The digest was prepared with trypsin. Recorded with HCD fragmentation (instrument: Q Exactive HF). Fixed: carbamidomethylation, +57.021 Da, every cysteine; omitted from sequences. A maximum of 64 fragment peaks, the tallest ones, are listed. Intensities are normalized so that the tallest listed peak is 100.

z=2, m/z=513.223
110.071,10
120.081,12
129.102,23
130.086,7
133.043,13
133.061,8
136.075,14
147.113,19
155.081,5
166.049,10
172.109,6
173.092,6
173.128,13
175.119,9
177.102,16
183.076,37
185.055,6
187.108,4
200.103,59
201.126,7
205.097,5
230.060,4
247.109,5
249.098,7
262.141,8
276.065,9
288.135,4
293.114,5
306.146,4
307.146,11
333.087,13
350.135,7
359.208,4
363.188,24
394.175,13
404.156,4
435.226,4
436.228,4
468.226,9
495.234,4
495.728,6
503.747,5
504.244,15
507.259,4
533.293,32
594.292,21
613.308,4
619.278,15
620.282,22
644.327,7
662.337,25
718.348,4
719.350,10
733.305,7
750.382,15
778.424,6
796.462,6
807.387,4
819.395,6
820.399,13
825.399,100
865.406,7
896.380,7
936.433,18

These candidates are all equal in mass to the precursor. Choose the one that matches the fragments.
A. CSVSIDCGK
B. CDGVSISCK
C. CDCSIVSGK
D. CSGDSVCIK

Choice B (CDGVSISCK). b and y ions matched to peaks: 2 for A, 9 for B, 4 for C and 2 for D.

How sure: near certain
Peak labels: 129.102: y1-18, 130.086: y1-17, 133.043: a1, 147.113: y1, 276.065: b2, 307.146: y2, 333.087: b3, 394.175: y3, 507.259: y4, 594.292: y5, 750.382: y7, 865.406: y8
Further peaks fit a co-eluting peptide: GFTVDQSNR/2 at m/z 512.25, with 175.119: y1, 205.097: b2, 306.146: b3, 619.278: y5, 718.348: y6, 819.395: y7